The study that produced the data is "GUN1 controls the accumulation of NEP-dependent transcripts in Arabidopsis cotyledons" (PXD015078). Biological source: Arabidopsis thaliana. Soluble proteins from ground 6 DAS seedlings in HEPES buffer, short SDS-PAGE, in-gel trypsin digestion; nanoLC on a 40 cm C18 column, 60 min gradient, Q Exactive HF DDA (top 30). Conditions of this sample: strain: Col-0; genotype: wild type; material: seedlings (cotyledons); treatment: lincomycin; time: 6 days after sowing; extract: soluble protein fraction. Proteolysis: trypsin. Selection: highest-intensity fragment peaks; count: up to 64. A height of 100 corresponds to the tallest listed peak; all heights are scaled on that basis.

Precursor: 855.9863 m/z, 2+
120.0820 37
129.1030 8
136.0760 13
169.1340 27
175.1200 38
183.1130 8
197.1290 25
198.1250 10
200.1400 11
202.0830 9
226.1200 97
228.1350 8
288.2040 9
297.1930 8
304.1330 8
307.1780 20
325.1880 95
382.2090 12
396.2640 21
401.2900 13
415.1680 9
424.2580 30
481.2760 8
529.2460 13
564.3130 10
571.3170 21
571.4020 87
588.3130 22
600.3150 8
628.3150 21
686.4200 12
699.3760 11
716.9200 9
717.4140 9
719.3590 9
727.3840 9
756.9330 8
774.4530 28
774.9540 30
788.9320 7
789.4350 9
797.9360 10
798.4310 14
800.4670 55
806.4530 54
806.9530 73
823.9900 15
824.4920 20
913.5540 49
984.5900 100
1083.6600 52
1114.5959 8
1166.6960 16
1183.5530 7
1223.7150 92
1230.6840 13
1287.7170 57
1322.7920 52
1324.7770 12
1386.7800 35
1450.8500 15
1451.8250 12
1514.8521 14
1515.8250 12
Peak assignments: y1 (175.1200), y2 (288.2040), y3 (401.2900), y5 (571.4020), y6 (686.4200), y7 (800.4670), y8 (913.5540), y9 (984.5900), y10 (1083.6600), y11 (1230.6840), y12 (1287.7170), y13 (1386.7800), y14 (1514.8521), y15 2+ (806.4530), b2 (197.1290), b3 (325.1880), b4 (424.2580), b5 (481.2760), b6 (628.3150), b7 (727.3840), b8 (798.4310), y11-CH4SO (1166.6960), y12-CH4SO (1223.7150), y13-CH4SO (1322.7920), y14-CH4SO (1450.8500), y15-CH4SO 2+ (774.4530), y15-NH3 2+ (797.9360), b3-H2O (307.1780), a2 (169.1340), a3 (297.1930), a4 (396.2640), parent-CH4SO 2+ (823.9900), int. PQ-CO (198.1250), int. QV-CO (200.1400), int. PQ (226.1200), int. QV (228.1350), int. VGM[Oxidation] (304.1330), int. PQVG (382.2090), int. PQVGM[Oxidation] (529.2460), y15-CH4SO 2+ 13C (774.9540), y15 2+ 13C (806.9530), parent-CH4SO 2+ 13C (824.4920)
Suggested sequence: VPQVGM[Oxidation]VAINDGILLR (0.99)
Mods: oxidation on M6
Formula: C75H131N21O22S
Monoisotopic mass: 1709.9498 Da
Bond coverage: 14 of 15
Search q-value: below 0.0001
Residues the ladder does not order: G12-I13